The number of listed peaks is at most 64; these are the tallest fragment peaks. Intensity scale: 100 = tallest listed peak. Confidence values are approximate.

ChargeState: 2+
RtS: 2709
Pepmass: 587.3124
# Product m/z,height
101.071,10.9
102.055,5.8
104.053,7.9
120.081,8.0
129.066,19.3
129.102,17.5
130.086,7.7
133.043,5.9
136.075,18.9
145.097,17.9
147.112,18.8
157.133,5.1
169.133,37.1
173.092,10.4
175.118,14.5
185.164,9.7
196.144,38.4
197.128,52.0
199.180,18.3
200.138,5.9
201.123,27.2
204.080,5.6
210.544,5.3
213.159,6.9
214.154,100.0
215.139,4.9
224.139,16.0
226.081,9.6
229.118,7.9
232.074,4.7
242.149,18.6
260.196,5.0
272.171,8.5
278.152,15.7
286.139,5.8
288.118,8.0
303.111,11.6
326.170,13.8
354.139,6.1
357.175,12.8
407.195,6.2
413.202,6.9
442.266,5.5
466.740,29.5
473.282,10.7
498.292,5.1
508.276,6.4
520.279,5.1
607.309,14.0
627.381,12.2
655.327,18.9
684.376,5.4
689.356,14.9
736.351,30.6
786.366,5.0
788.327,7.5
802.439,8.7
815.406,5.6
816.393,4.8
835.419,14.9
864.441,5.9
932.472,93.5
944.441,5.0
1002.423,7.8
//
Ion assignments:
147.112  y1 +K
278.152  y2 +M
407.195  y3 +E
520.279  y4 +L
607.309  y5 +S
736.351  y6 +E
835.419  y7 +V
932.472  y8 +P
466.740  y8^2
242.149  b2 +QI
129.102  y1-H2O
130.086  y1-NH3
224.139  b2-H2O
101.071  a1
214.154  a2
169.133  int(PV-CO)
197.128  int(PV)
201.123  int(SL)
229.118  int(VE)
326.170  int(PVE)
413.202  int(PVES)
655.327  int(PVESLE)
102.055  imm(E)
104.053  imm(M)
Candidate: QIPVESLEMK (99%)
Mods: none; Elemental formula: C51H88N12O17S; Precursor mass error: -0.7 ppm; Intensity explained: 60%; Bonds covered: 8 of 9; Source protein: Eukaryotic translation initiation factor 3 subunit B (LOC116293020, A0A6P8HUI6); Residues: 434-443

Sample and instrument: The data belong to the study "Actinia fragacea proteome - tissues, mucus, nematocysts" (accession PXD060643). Sampled organism(s): Actinia fragacea. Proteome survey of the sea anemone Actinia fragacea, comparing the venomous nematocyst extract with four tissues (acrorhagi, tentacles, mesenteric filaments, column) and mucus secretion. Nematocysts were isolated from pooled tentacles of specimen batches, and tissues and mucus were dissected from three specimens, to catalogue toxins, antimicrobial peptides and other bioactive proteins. Sample conditions: material: nematocysts; extract: SDT buffer protein extract, trypsin digest. Cleavage enzyme: trypsin. The instrument in this experiment was Q Exactive HF.